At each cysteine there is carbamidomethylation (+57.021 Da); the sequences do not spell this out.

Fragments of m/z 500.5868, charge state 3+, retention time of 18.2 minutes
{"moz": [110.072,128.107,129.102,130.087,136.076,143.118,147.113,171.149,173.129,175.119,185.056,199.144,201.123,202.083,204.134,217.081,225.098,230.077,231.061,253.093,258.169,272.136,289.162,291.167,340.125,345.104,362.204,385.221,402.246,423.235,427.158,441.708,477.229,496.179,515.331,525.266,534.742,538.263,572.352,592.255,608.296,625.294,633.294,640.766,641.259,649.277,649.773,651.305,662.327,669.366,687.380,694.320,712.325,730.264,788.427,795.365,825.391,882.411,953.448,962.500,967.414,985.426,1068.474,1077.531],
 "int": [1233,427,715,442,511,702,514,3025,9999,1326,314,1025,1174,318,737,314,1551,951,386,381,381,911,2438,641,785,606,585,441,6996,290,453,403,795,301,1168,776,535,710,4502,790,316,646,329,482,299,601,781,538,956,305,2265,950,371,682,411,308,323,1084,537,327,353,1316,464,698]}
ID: VVSHDSSTN(deam)GLINR
Match probability: 99%
PTMs: deamidation on N9 | Bond coverage: 11 of 13 | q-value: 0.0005 | Taxon: Photorhabdus laumondii
Peak labels:
ion	m/z
y1	175.119
y2	289.162
y3	402.246
y4	515.331
y4^2+	258.169
y5	572.352
y6	687.380
y7	788.427
y9	962.500
y12^2+	651.305
b2	199.144
b4	423.235
b5	538.263
b6	625.294
b7	712.325
b10	985.426
y2-NH3	272.136
y3-NH3	385.221
b7-H2O	694.320
b8-H2O	795.365
b10-H2O	967.414
a2	171.149
internal TN(deam)	217.081
internal SH	225.098
internal HD	253.093
internal SHD	340.125
internal SHDS	427.158
imm. H	110.072

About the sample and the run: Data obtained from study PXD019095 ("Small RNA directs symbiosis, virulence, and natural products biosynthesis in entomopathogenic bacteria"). Biological source: Photorhabdus laumondii. The peptides result from digestion with trypsin. Instrument = Q Exactive.